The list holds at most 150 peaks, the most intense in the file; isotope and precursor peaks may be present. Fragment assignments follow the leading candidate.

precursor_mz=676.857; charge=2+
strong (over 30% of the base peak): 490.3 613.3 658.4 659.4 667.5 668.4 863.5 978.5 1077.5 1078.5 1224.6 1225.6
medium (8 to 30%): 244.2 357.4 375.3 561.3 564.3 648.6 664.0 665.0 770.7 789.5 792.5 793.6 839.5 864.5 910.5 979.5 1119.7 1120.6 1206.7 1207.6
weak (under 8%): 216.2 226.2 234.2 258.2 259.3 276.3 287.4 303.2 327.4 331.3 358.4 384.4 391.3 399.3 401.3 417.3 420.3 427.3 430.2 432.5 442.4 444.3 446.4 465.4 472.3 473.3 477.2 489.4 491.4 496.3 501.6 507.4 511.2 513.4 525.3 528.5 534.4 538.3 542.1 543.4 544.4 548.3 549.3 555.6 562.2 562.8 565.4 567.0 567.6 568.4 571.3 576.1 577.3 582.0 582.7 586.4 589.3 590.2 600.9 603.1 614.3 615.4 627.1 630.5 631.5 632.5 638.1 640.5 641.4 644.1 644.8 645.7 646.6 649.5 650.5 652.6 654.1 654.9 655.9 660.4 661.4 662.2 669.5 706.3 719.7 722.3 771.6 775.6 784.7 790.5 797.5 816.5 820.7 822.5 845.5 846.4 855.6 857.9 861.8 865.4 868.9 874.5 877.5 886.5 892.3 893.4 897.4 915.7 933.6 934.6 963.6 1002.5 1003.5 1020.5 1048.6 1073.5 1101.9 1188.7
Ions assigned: 234.2 y2 | 420.3 y4 | 507.4 y5 | 564.3 y6 | 792.5 y8 | 863.5 y9 | 978.5 y10 | 1077.5 y11 | 1224.6 y12 | 613.3 y12++ | 276.3 b2 | 375.3 b3 | 490.3 b4 | 561.3 b5 | 789.5 b7 | 1020.5 b10 | 1119.7 b11 | 1206.7 b12 | 845.5 y9-H2O | 258.2 b2-H2O | 357.4 b3-H2O | 472.3 b4-H2O | 543.4 b5-H2O | 658.4 b6-H2O | 1002.5 b10-H2O | 1003.5 b10-NH3 | 1188.7 b12-H2O | 667.5 parent-H2O++ | 491.4 b4 M+1 | 562.2 b5 M+1 | 565.4 y6 M+1 | 790.5 b7 M+1 | 793.6 y8 M+1 | 864.5 y9 M+1 | 979.5 y10 M+1 | 1078.5 y11 M+1 | 1225.6 y12 M+1
Ranking:
  KFVDADIGSSVSK | confident
Mods: none
Molecular formula: C59H97N15O21
Theoretical neutral mass: 1351.6983 Da
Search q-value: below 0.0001
Observed mass: 1351.699 Da
Order not shown by the fragments: D6-I7

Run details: The study's record names Bathymodiolus thermophilus and Bathymodiolus azoricus. Sample conditions: material: gill tissue. Enzyme: trypsin. Fragment masses are of low resolution, good to about 0.5 m/z.